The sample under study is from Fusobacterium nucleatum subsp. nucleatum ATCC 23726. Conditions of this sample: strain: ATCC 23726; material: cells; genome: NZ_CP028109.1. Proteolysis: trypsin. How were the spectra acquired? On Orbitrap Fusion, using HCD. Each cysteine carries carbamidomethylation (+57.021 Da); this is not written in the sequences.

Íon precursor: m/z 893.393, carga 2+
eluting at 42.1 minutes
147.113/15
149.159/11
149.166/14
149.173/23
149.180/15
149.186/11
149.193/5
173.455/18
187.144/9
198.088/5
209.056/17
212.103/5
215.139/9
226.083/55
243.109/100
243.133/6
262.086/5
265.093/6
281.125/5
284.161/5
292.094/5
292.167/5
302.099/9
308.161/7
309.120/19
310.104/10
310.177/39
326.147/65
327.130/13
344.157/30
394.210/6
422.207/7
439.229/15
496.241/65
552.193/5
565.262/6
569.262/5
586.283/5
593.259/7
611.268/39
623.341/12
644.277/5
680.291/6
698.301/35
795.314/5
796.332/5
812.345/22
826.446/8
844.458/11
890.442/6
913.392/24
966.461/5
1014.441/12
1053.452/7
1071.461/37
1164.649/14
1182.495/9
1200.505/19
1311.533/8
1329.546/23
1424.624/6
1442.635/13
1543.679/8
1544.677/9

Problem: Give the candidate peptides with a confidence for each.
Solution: NQTLEEGTTNSN[Deamidated]GEYK (prob. 99%)

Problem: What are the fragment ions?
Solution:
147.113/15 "y1"
149.159/11 "?"
149.166/14 "?"
149.173/23 "?"
149.180/15 "?"
149.186/11 "?"
149.193/5 "?"
173.455/18 "?"
187.144/9 "int TL-CO"
198.088/5 "?"
209.056/17 "?"
212.103/5 "?"
215.139/9 "int TL"
226.083/55 "b2-NH3"
243.109/100 "b2"
243.133/6 "int LE"
262.086/5 "?"
265.093/6 "?"
281.125/5 "?"
284.161/5 "?"
292.094/5 "?"
292.167/5 "y2-H2O"
302.099/9 "int N[Deamidated]GE"
308.161/7 "?"
309.120/19 "?"
310.104/10 "?"
310.177/39 "y2"
326.147/65 "b3-H2O"
327.130/13 "b3-NH3"
344.157/30 "b3"
394.210/6 "?"
422.207/7 "?"
439.229/15 "b4-H2O"
496.241/65 "y4"
552.193/5 "?"
565.262/6 "?"
569.262/5 "b5-NH3"
586.283/5 "b5"
593.259/7 "y5-H2O"
611.268/39 "y5"
623.341/12 "?"
644.277/5 "?"
680.291/6 "y6-H2O"
698.301/35 "y6"
795.314/5 "y7-NH3"
796.332/5 "?"
812.345/22 "y7"
826.446/8 "?"
844.458/11 "?"
890.442/6 "?"
913.392/24 "y8"
966.461/5 "?"
1014.441/12 "y9"
1053.452/7 "y10-H2O"
1071.461/37 "y10"
1164.649/14 "?"
1182.495/9 "y11-H2O"
1200.505/19 "y11"
1311.533/8 "y12-H2O"
1329.546/23 "y12"
1424.624/6 "y13-H2O"
1442.635/13 "y13"
1543.679/8 "y14"
1544.677/9 "y14 13C"

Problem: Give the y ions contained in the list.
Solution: y1, y2, y4, y5, y6, y7, y8, y9, y10, y11, y12, y13 and y14.

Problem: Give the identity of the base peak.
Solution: The peak at m/z 243.109 is the ion b2, which here means the first 2 residues (NQ), charge 1+.